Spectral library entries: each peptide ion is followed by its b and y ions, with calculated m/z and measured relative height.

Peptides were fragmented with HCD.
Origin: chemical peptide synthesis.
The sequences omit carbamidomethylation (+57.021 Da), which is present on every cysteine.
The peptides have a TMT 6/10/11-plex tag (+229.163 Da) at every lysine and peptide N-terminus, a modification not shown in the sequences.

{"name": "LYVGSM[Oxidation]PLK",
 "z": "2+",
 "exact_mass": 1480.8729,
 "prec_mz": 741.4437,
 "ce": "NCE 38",
 "MZ": [343.254, 376.276, 489.360, 506.318, 586.413, 605.386, 662.407, 733.448, 749.440, 877.501, 896.475, 976.570, 1106.612, 1139.633],
 "rel": [999, 819, 100, 929, 959, 430, 220, 40, 400, 100, 80, 50, 50, 50],
 "ann": ["b_1", "y_1", "y_2", "b_2", "y_3", "b_3", "b_4", "y_4", "b_5", "y_6", "b_6", "y_7", "b_8", "y_8"]}

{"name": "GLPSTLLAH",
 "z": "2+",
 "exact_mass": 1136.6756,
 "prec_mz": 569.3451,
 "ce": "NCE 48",
 "MZ": [156.077, 227.114, 287.192, 340.198, 400.276, 497.328, 584.361, 685.408, 798.492, 911.576],
 "rel": [999, 170, 320, 10, 739, 40, 280, 460, 110, 10],
 "ann": ["y_1", "y_2", "b_1", "y_3", "b_2", "b_3", "b_4", "b_5", "b_6", "b_7"]}

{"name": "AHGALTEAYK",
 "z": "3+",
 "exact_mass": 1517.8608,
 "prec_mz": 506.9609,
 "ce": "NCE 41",
 "MZ": [219.637, 248.147, 270.173, 283.666, 301.207, 340.208, 376.276, 390.732, 438.266, 455.253, 495.288, 539.339, 566.325, 610.376, 679.409, 739.419, 840.466, 909.499],
 "rel": [559, 999, 80, 639, 170, 80, 629, 30, 150, 20, 440, 529, 719, 390, 120, 160, 110, 30],
 "ann": ["b_2^2+", "b_3^2+", "y_2^2+", "b_4^2+", "b_1", "b_5^2+", "y_1", "b_6^2+", "b_2", "b_7^2+", "b_3", "y_2", "b_4", "y_3", "b_5", "y_4", "y_5", "b_7"]}

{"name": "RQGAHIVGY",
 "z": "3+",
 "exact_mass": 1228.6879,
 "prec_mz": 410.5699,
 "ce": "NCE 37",
 "MZ": [182.081, 239.103, 286.179, 321.698, 386.271, 390.227, 446.769, 496.304, 571.351, 642.388, 779.447],
 "rel": [150, 80, 20, 80, 10, 999, 80, 10, 10, 170, 120],
 "ann": ["y_1", "y_2", "b_3^2+", "b_4^2+", "b_1", "b_5^2+", "b_6^2+", "b_7^2+", "b_3", "b_4", "b_5"]}

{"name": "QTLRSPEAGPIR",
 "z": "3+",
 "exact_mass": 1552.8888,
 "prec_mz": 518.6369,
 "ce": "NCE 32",
 "MZ": [175.119, 193.132, 358.229, 364.734, 370.208, 385.256, 408.250, 413.725, 442.277, 459.276, 491.775, 513.314, 521.298, 548.317, 556.817, 572.361, 585.327, 598.841, 633.854, 642.357, 690.396, 739.410, 826.442, 1169.648],
 "rel": [688, 13, 78, 532, 208, 52, 298, 52, 169, 182, 13, 584, 428, 65, 91, 117, 999, 117, 298, 117, 623, 441, 260, 26],
 "ann": ["y_1", "y_3^2+", "b_1", "b_4^2+", "y_7^2+", "y_3", "b_5^2+", "y_8^2+", "y_4", "b_2", "y_9^2+", "y_5", "b_7^2+", "y_10^2+", "b_8^2+", "b_3", "b_9^2+", "y_11^2+", "b_10^2+", "y_6", "b_11^2+", "y_7", "y_8", "b_9"]}

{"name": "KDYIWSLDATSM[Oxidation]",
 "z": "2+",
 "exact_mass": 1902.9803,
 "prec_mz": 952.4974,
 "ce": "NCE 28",
 "MZ": [166.053, 253.085, 354.133, 425.170, 540.197, 587.428, 626.361, 653.281, 682.903, 702.455, 740.416, 775.935, 826.458, 865.518, 869.974, 926.392, 978.602, 1164.682, 1251.714, 1364.798, 1479.825, 1550.862, 1651.910],
 "rel": [180, 360, 180, 70, 50, 40, 160, 30, 160, 170, 999, 599, 539, 50, 200, 40, 130, 70, 40, 40, 50, 30, 20],
 "ann": ["y_1", "y_2", "y_3", "y_4", "y_5", "b_1", "b_6^2+", "y_6", "b_7^2+", "b_2", "b_8^2+", "b_9^2+", "b_10^2+", "b_3", "b_11^2+", "y_8", "b_4", "b_5", "b_6", "b_7", "b_8", "b_9", "b_10"]}

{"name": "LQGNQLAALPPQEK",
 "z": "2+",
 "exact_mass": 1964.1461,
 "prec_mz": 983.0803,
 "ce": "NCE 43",
 "MZ": [343.254, 376.276, 471.313, 505.318, 528.334, 633.377, 642.377, 730.430, 770.436, 827.482, 883.520, 940.567, 954.557, 1011.604, 1025.594, 1082.641, 1138.678],
 "rel": [889, 709, 619, 340, 230, 200, 480, 729, 879, 999, 509, 50, 599, 10, 340, 10, 50],
 "ann": ["b_1", "y_1", "b_2", "y_2", "b_3", "y_3", "b_4", "y_4", "b_5", "y_5", "b_6", "y_6", "b_7", "y_7", "b_8", "y_8", "b_9"]}

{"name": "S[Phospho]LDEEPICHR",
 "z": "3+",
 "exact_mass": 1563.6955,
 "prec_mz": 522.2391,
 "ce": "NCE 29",
 "MZ": [156.593, 175.119, 236.608, 293.150, 312.178, 341.676, 406.198, 470.719, 472.209, 585.293, 625.280, 682.345, 754.322, 811.388, 883.365],
 "rel": [10, 120, 50, 10, 100, 999, 20, 20, 579, 260, 310, 899, 410, 40, 310],
 "ann": ["y_2^2+", "y_1", "y_3^2+", "y_4^2+", "y_2", "y_5^2+", "y_6^2+", "y_7^2+", "y_3", "y_4", "b_3", "y_5", "b_4", "y_6", "b_5"]}

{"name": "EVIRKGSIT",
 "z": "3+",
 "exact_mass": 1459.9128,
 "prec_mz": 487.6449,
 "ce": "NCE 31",
 "MZ": [120.066, 359.213, 364.237, 458.281, 502.327, 551.861, 571.365, 734.461],
 "rel": [666, 500, 166, 999, 333, 833, 333, 166],
 "ann": ["y_1", "b_1", "b_4^2+", "b_2", "y_7^2+", "y_8^2+", "b_3", "y_5"]}

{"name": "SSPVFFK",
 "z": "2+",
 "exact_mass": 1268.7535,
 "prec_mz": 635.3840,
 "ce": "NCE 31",
 "MZ": [317.202, 376.276, 404.234, 433.771, 523.344, 600.355, 670.413, 747.424, 769.481, 866.534, 894.492, 953.566],
 "rel": [430, 410, 709, 30, 330, 420, 430, 280, 110, 999, 200, 410],
 "ann": ["b_1", "y_1", "b_2", "y_5^2+", "y_2", "b_4", "y_3", "b_5", "y_4", "y_5", "b_6", "y_6"]}

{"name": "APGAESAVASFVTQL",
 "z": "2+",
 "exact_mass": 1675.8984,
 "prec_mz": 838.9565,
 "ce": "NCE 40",
 "MZ": [132.102, 260.160, 301.207, 361.208, 398.260, 455.282, 526.319, 655.361, 742.393, 813.430, 912.499, 983.536, 1070.568, 1217.636],
 "rel": [50, 60, 440, 40, 30, 90, 260, 330, 330, 999, 300, 210, 130, 20],
 "ann": ["y_1", "y_2", "b_1", "y_3", "b_2", "b_3", "b_4", "b_5", "b_6", "b_7", "b_8", "b_9", "b_10", "b_11"]}